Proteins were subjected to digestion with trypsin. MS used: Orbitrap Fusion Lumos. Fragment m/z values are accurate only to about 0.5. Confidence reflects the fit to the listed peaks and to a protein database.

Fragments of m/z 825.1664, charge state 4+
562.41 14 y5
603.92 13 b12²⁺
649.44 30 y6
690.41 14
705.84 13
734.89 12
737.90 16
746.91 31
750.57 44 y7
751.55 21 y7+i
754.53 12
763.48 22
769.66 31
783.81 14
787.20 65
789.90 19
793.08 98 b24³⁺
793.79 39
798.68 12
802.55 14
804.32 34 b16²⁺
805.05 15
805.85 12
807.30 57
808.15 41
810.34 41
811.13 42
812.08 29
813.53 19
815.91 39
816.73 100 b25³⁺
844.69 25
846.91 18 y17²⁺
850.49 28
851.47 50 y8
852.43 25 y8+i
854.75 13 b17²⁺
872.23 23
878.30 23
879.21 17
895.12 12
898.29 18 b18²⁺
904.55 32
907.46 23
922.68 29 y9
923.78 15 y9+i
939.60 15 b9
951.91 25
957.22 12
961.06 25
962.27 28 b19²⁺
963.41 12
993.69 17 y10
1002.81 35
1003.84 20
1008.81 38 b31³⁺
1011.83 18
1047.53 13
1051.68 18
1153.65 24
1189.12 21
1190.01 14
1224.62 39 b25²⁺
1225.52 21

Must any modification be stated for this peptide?
No modification to report.

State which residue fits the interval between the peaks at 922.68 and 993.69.
A difference of 71.01 is observed; it matches alanine (A), residue mass 71.04.

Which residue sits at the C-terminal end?
Lysine, K.

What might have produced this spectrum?
STAAVEDHKPVAATIDTSKPITAAATTSDGDQK - 99%

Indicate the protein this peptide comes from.
Uncharacterized protein (SELMODRAFT_410905, D8RG88), residues 196 to 228.

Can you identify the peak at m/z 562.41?
That peak, m/z 562.41, is y5: the last 5 residues (DGDQK), charge 1+.

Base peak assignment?
The signal at m/z 816.73 is annotated b25³⁺: the first 25 residues (STAAVEDHKPVAATIDTSKPITAAA), charge 3+.